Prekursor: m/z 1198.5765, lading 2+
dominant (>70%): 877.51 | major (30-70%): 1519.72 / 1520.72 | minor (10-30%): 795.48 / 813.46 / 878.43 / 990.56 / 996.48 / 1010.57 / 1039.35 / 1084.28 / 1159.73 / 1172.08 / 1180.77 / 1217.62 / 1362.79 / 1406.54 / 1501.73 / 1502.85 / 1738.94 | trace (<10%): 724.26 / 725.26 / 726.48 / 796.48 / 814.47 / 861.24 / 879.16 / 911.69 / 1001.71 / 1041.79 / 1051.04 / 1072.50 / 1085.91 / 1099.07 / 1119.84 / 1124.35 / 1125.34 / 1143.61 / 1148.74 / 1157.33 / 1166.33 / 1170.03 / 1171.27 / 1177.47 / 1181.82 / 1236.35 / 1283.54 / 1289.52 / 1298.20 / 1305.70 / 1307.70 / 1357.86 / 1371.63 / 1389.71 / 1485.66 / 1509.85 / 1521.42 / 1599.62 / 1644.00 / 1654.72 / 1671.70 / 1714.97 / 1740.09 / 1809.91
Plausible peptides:
1. NDFPLANDFGSEVIPGATSLGM(ox)K [fairly high]
Chemical formula: C105H162N26O36S | Monoisotopic mass: 2395.1366 Da | Precursor mass error: +0.8 ppm | Taxon: Ceratopteris richardii | Observed mass: 2395.138 Da
Marked peaks:
mz,ion
877.51,y9
878.43,y9 iso1
990.56,y10
1010.57,y20++
1072.50,y11-NH3
1084.28,y21++
1289.52,b12-H2O
1305.70,y13
1307.70,b12
1362.79,y14
1389.71,b13-NH3
1406.54,b13
1501.73,b14-H2O
1502.85,b14-H2O iso1
1509.85,y15
1519.72,b14
1520.72,b14 iso1
1738.94,y17
1740.09,y17 iso1
1809.91,y18

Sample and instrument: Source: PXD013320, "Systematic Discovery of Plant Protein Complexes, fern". The origin of the sample is Ceratopteris richardii. Sample details: run type: fraction series; material: frond extract; extract: native extract, size exclusion chromatography. The protease used was trypsin. MS used: Orbitrap Fusion. MS2 resolution: low (0.5 m/z tolerance).